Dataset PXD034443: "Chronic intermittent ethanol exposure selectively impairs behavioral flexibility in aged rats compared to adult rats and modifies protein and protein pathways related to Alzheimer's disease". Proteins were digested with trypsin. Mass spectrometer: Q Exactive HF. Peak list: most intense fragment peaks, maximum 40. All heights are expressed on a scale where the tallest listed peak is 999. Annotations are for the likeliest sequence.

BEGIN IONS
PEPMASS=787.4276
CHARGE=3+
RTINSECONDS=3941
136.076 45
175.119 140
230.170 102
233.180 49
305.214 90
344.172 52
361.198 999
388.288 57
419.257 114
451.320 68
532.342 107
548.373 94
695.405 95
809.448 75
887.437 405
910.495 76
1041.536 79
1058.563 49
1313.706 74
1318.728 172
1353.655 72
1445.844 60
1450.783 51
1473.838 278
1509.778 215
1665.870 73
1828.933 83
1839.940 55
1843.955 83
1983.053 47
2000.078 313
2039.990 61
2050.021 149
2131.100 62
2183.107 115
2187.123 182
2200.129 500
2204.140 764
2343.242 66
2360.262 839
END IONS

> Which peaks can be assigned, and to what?
- y(1) +R, 175.119
- y(2) +W, 361.198
- y(7), 887.437
- y(9) +MK(+304.21), 1450.783
- y(11) +NT, 1665.870
- y(12) +Y, 1828.933
- b(1) +(+304.21)-N, 419.257
- b(2) +L, 532.342
- b(3) +Y, 695.405
- b(4) +N, 809.448
- b(5) +T, 910.495
- b(6) +M, 1041.536
- b(7) +K(+304.21), 1473.838
- b(12), 2000.078
- y(2)-NH3, 344.172
- b(12)-NH3, 1983.053
- a(7), 1445.844
- p, 2360.262
- immonium Y, 136.076
- tag ion, 305.214

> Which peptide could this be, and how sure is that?
(+304.21)-NLYNTMK(+304.21)PSNLDWR [0.99]